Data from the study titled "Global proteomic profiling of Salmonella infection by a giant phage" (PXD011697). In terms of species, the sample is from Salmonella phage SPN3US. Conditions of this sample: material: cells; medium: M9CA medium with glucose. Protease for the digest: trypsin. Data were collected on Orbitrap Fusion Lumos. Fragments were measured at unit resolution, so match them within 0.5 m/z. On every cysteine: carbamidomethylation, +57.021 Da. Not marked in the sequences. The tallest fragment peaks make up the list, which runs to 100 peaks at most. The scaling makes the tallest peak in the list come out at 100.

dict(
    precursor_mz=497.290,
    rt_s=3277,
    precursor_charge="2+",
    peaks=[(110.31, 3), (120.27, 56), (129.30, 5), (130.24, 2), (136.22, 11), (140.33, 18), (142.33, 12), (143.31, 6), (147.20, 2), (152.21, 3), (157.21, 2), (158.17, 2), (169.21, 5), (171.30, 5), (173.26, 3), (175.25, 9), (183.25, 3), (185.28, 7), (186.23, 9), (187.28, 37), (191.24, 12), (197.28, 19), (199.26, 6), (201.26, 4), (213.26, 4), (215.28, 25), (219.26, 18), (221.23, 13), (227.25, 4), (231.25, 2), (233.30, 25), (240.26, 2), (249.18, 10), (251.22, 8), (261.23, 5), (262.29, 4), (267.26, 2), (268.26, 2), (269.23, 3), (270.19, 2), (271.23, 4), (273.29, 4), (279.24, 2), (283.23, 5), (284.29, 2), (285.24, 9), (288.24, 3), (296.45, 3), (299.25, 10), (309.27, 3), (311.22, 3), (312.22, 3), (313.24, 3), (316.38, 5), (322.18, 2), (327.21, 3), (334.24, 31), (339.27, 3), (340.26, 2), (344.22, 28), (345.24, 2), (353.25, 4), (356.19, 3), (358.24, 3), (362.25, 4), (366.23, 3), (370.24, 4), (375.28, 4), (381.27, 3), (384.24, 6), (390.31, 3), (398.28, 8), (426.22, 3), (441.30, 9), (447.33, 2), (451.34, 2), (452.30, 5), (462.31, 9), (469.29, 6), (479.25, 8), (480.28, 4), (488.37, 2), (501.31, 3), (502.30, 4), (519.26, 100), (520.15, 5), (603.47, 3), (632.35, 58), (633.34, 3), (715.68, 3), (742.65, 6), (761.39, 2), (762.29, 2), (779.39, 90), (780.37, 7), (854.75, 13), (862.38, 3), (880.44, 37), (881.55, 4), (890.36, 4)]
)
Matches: {"ITFIGSSIR": "very strong"}
PTMs: none | Monoisotopic mass: 992.5655 Da | Intensity explained: 55% | Cleavages seen: 8 of 8 | Species: Salmonella phage
Matched peaks:
* 120.27 = Imm-F
* 175.25 = y1
* 187.28 = a2
* 215.28 = b2
* 288.24 = y2
* 334.24 = a3
* 344.22 = b3-18
* 358.24 = y3-17
* 362.25 = b3
* 375.28 = y3
* 462.31 = y4
* 501.31 = y5-18
* 519.26 = y5
* 520.15 = y5 13C
* 632.35 = y6
* 633.34 = y6 13C
* 761.39 = y7-18
* 779.39 = y7
* 780.37 = y7 13C
* 880.44 = y8
* 881.55 = y8 13C